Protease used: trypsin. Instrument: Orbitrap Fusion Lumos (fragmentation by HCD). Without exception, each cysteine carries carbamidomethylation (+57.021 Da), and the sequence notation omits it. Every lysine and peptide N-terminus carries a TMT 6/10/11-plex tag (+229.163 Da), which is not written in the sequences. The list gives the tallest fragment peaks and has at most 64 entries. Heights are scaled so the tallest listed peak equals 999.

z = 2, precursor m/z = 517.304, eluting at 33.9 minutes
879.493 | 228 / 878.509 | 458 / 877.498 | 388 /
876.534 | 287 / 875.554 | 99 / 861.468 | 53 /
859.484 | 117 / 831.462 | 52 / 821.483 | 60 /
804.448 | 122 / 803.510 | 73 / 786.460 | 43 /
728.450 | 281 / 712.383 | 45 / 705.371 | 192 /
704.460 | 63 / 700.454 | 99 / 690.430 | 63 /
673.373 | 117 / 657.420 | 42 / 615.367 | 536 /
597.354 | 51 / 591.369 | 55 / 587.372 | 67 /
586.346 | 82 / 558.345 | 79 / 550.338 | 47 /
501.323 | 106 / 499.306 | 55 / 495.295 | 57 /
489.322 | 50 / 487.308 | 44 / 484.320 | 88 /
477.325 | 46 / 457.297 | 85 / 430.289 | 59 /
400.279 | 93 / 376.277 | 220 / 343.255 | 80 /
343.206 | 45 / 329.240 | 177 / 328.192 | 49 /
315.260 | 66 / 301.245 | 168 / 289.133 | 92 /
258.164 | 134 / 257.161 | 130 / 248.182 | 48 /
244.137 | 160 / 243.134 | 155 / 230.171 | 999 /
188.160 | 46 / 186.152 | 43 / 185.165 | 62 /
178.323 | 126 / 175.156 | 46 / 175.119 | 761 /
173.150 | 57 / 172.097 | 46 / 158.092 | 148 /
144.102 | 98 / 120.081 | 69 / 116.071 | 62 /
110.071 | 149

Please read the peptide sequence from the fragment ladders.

The neutral mass of the precursor (m/z 517.304, 2+) is 1032.593 Da.

b series, reading in from the N-terminus, initial value a proton (1.007):
b1 329.240: +328.233 = V with the terminal +229.16
b2 400.279: +71.039 = A
b3 501.323: +101.044 = T
b4 615.367: +114.044 = N
b5 728.450: +113.083 = L/I
b6 859.484: +131.034 = M
Mass difference, last b ion to MH+ minus H2O: 156.11 = R

So the match is VATNIMR, and its mass works out to 1032.595 Da. Telling L from I takes more than these masses.

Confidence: 0.95
Fragment ions: 230.171 [cleaved tag], 175.119 [y(1)], 615.367 [b(4)], 728.450 [b(5)], 705.371 [y(6)], 329.240 [b(1)], 301.245 [a(1)], 158.092 [y(1)-NH3], 859.484 [b(6)], 501.323 [b(3)], 700.454 [a(5)], 400.279 [b(2)], 289.133 [y(2)-NH3], 587.372 [a(4)], 597.354 [b(4)-H2O]